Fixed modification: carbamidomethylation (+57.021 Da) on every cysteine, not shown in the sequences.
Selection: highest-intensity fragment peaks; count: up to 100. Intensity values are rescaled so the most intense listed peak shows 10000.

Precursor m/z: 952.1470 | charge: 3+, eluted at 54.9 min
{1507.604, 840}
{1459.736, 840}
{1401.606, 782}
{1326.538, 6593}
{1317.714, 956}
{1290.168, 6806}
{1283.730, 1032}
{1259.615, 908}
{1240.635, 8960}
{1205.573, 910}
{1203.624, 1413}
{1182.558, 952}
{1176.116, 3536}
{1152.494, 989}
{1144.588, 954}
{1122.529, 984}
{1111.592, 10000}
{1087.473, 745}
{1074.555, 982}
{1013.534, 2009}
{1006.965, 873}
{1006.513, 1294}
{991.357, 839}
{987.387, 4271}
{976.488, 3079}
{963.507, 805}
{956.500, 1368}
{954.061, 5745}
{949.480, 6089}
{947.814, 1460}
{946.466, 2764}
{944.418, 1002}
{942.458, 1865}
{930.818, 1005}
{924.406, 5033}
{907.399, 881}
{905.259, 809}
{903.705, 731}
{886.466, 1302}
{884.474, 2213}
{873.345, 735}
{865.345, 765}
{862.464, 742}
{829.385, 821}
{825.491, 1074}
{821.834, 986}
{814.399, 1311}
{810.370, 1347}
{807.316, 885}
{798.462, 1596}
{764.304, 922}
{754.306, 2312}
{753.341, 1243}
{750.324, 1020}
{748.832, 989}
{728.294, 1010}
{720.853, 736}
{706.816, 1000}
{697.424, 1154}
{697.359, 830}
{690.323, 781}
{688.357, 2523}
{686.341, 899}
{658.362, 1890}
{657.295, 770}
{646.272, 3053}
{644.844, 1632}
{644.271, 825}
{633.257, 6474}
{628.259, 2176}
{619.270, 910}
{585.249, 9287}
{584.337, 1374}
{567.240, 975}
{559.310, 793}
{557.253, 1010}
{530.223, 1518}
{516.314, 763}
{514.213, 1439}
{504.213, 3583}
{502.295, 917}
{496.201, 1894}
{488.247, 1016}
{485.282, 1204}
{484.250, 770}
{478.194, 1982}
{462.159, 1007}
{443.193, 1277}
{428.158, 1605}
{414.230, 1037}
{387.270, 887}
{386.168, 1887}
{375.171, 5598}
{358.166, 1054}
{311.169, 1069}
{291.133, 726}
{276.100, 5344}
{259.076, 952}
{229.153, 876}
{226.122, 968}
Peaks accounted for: 516.314 (y4) | 1283.730 (y11) | 798.462 (y14++) | 1013.534 (y18++) | 1111.592 (y20++) | 1176.116 (y21++) | 1240.635 (y22++) | 1290.168 (y23++) | 276.100 (b2) | 375.171 (b3) | 504.213 (b4) | 633.257 (b5) | 829.385 (b7) | 259.076 (b2-NH3) | 311.169 (b3-CH4SO) | 930.818 (p-CH4SO+++) | 946.466 (p-NH3+++) | 386.168 (NDVG internal)
What it could be: {"M[Oxidation]QVEEPVNSNDVGRPEVDTLILLDR": "high, 90%"}
Mods: oxidation on M1
Error: +0.5 ppm
Matched intensity: 34%
Bonds covered: 8 of 24
Order not fixed by the main ion series: M1-Q2, P6-V7, N8-D11, V12-R14, P15-I21, L22-R25

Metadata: Sample origin: Arabidopsis thaliana. Sample conditions: extract: IgG bead affinity purification, in-gel tryptic digest. Proteolysis was carried out with trypsin. Spectrometer: maXis.